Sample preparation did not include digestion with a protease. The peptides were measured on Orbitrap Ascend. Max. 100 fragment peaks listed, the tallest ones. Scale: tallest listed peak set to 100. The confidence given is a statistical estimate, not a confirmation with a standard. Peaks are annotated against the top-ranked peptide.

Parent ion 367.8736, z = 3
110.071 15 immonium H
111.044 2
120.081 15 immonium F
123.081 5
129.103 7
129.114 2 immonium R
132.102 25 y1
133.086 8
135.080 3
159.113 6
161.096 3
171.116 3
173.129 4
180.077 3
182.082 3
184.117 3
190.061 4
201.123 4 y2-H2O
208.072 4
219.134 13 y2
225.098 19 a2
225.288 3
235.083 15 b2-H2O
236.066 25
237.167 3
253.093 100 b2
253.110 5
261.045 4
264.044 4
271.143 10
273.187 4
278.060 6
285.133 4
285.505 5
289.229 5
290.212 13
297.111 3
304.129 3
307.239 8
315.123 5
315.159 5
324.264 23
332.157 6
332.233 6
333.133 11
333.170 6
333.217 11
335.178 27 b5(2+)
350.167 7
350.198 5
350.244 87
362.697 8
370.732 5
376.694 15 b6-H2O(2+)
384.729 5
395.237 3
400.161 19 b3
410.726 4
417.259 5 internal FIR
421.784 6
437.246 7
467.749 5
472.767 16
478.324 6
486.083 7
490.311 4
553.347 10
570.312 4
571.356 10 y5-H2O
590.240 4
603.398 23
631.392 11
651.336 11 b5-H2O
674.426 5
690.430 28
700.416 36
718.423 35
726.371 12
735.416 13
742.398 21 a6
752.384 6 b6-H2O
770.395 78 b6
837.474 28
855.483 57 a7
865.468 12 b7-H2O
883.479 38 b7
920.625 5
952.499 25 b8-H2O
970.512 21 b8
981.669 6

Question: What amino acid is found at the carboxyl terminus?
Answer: It is leucine or isoleucine (L/I).

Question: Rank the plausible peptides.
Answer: DHFIRTLSL
How sure: near certain
Competing matches: none close

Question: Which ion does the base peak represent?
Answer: Ion b2 is the peak at m/z 253.093: the first 2 residues (DH), charge 1+.

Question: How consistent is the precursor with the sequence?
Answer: Error in ppm: +1.0 (calculated m/z 367.8732).